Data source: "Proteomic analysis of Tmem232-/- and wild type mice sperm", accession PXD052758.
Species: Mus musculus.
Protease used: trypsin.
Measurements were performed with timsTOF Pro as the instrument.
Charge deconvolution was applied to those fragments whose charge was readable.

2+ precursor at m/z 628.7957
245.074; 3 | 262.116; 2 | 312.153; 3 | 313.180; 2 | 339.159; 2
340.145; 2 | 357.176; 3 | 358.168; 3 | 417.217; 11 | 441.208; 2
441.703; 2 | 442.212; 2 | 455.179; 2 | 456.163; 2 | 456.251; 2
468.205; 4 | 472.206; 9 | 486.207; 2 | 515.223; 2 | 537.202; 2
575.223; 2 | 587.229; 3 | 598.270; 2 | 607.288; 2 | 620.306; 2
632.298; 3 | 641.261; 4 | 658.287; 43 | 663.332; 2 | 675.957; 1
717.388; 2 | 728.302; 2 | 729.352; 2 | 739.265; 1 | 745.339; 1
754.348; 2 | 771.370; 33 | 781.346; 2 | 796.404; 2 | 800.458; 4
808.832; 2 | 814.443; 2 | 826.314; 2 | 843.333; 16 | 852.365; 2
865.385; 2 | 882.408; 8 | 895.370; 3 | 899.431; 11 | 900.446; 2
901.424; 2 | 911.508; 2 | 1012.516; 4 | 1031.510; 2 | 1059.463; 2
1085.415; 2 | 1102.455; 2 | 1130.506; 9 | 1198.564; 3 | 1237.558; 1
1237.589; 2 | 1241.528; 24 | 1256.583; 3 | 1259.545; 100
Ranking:
* EDLQLWC[Carbamidomethyl]HR 99%
Calculated mass: 1255.5768 Da; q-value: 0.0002; Protein's organism: Mus musculus; Stretches of unproven order: E1-D2, C7-R9
Labelled peaks:
| m/z | ion |
|---|---|
| 472.206 | y3+ |
| 658.287 | y4+ |
| 771.370 | y5+ |
| 899.431 | y6+ |
| 1012.516 | y7+ |
| 245.074 | b2+ |
| 455.179 | y3-NH3+ |
| 641.261 | y4-NH3+ |
| 754.348 | y5-NH3+ |
| 882.408 | y6-NH3+ |
| 441.703 | y6-NH3++ |
| 340.145 | b3-H2O+ |
| 468.205 | b4-H2O+ |
| 1256.583 | precursor+ |
| 357.176 | DLQ internal |